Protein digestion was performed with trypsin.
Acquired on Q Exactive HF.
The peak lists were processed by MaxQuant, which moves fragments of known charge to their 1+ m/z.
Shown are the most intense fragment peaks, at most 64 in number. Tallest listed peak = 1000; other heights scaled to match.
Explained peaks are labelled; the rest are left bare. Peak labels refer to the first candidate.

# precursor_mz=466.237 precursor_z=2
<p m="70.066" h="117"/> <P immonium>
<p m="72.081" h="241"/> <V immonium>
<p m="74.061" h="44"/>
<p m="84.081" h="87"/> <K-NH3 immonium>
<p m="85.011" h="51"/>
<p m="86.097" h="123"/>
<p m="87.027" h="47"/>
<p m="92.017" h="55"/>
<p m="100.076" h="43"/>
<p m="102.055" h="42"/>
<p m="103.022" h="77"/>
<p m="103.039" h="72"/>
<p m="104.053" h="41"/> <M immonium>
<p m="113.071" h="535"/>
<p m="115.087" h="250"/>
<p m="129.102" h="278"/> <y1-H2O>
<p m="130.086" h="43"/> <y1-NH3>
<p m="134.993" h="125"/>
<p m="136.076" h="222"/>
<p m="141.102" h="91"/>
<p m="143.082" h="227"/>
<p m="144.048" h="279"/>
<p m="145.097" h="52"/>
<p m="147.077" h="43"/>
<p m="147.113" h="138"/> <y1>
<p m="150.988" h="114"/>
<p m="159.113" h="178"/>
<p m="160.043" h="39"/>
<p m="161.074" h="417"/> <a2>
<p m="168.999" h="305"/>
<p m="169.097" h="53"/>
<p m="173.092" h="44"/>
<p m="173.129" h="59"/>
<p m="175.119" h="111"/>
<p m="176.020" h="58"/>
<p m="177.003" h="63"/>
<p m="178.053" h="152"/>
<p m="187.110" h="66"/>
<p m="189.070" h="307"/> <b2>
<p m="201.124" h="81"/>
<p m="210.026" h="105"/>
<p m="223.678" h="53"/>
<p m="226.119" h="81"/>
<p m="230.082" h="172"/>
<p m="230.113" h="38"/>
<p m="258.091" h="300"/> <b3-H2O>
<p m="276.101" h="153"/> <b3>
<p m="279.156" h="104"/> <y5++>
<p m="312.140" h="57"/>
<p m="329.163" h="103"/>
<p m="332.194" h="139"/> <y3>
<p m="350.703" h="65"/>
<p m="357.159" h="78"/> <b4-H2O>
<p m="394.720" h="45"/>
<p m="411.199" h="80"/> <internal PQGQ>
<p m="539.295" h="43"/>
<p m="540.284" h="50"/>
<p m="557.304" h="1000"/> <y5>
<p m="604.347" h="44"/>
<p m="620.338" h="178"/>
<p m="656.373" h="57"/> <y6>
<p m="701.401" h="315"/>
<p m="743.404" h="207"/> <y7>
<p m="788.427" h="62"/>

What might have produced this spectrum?
GMSVPQGQK, secure

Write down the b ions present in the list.
b2 and b3.